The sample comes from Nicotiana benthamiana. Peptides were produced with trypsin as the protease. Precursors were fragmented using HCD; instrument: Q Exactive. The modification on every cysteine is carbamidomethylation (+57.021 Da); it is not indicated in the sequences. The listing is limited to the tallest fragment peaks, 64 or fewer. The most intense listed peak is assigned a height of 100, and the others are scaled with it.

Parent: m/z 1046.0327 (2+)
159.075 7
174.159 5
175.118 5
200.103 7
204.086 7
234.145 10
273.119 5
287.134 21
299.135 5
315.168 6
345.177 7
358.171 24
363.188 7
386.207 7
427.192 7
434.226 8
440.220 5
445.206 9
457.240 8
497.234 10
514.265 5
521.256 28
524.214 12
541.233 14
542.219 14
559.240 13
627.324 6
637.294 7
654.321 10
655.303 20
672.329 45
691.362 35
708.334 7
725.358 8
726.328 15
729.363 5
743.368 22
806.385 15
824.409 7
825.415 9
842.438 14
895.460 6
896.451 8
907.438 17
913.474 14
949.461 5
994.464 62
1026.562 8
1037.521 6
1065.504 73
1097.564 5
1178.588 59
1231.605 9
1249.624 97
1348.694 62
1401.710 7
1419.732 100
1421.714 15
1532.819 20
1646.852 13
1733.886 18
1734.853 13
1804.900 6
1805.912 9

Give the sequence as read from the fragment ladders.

The precursor at m/z 1046.0327 with charge 2+ has a neutral mass of 2090.051 Da.

y ladder from the C-terminus, baseline water + proton = 19.018:
y2 234.145: +215.127 = a gap (could be K + S, in either order)
y3 363.188: +129.043 = E
y4 434.226: +71.038 = A
y5 521.256: +87.030 = S
y7 691.362: +170.106 = a gap (could be A + V, or G + L/I, in either order)
y8 806.385: +115.023 = D
y9 907.438: +101.053 = T
y10 994.464: +87.026 = S
y11 1065.504: +71.040 = A
y12 1178.588: +113.084 = L/I
y13 1249.624: +71.036 = A
y14 1348.694: +99.070 = V
y15 1419.732: +71.038 = A
y16 1532.819: +113.087 = L/I
y17 1646.852: +114.033 = N
y18 1733.886: +87.034 = S
The gap from the last y ion to the whole peptide (MH+) is 357.17, which corresponds to residues left unassigned

Here is the b series, read from the N-terminus and starting from a proton (1.007):
b2 159.075: +158.068 = a gap (could be A + S, or G + T, in either order)
b3 287.134: +128.059 = Q
b4 358.171: +71.037 = A
b5 445.206: +87.035 = S
b6 559.240: +114.034 = N
b7 672.329: +113.089 = L/I
b8 743.368: +71.039 = A
b9 842.438: +99.070 = V
b10 913.474: +71.036 = A
b11 1026.562: +113.088 = L/I

Putting the steps together: [158.068]QASNLAVALASTD[170.106]SAE[215.127]. This is not a full sequence. Each L may be isoleucine.

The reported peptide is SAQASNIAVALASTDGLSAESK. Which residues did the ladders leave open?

158.068 Da is SA, whose residues add up to 158.069.
170.106 Da is GL, whose residues add up to 170.106.
215.127 Da is SK, whose residues add up to 215.127.
Whole peptide: calculated 2090.049 Da, measured 2090.051.

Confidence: 0.99
Explained peaks: 234.145 y2; 363.188 y3; 434.226 y4; 521.256 y5; 691.362 y7; 806.385 y8; 907.438 y9; 994.464 y10; 1065.504 y11; 1178.588 y12; 1249.624 y13; 1348.694 y14; 1419.732 y15; 1532.819 y16; 1646.852 y17; 1733.886 y18; 1804.900 y19; 159.075 b2; 287.134 b3; 358.171 b4; 445.206 b5; 559.240 b6; 672.329 b7; 743.368 b8; 842.438 b9; 913.474 b10; 1026.562 b11; 345.177 y3-H2O; 1231.605 y13-H2O; 1401.710 y15-H2O; 427.192 b5-H2O; 541.233 b6-H2O; 542.219 b6-NH3; 654.321 b7-H2O; 655.303 b7-NH3; 725.358 b8-H2O; 825.415 b9-NH3; 895.460 b10-H2O; 896.451 b10-NH3; 1037.521 p-NH3(2+); 200.103 int AQ; 273.119 int ASN; 315.168 int SNI; 1805.912 y19 iso1